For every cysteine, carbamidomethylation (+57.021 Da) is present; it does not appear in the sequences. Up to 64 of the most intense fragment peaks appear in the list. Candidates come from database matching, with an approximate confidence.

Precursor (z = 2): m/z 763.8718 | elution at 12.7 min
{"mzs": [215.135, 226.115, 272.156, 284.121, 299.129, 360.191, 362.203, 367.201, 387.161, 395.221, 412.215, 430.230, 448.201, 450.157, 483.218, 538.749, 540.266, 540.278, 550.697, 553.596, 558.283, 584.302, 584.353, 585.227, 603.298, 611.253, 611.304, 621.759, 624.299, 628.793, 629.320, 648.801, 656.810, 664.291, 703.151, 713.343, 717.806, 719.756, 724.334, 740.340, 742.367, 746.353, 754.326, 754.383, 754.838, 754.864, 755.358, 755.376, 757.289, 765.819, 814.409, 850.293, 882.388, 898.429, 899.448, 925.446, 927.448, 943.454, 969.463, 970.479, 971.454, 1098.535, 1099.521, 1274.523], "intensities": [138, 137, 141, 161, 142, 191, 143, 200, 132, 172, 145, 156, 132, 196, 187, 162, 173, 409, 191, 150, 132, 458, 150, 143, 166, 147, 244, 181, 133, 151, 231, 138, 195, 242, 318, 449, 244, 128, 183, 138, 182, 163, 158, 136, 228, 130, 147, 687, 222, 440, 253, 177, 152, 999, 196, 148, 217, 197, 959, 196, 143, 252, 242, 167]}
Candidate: TLGSAQAGQEPGPGEK
ID confidence: strong
Chemical formula: C63H103N19O25
Calculated mass: 1525.7372 Da
Bonds covered: 7 of 15
Organism: Homo sapiens
Neutral mass: 1525.729 Da
Termini: one end was not made by the enzyme
Stretches of unproven order: T1-L2, S4-A5, G8-Q9, P11-K16
Labelled peaks:
272.156 b3+
284.121 internal-EPG
412.215 b5-H2O+
430.230 b5+
540.266 y11-H2O++
540.278 b6-H2O+
558.283 b6+
584.302 y6+
611.304 b7-H2O+
629.320 b7+
656.810 y14++
713.343 y7+
754.864 precursor-H2O++
755.358 precursor-NH3++
814.409 b9+
898.429 y9+
925.446 b10-H2O+
943.454 b10+
969.463 y10+

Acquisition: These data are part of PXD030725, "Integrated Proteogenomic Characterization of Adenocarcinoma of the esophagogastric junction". The sample was prepared from Homo sapiens. The protein sample was treated with trypsin for digestion. Measured on autoflex.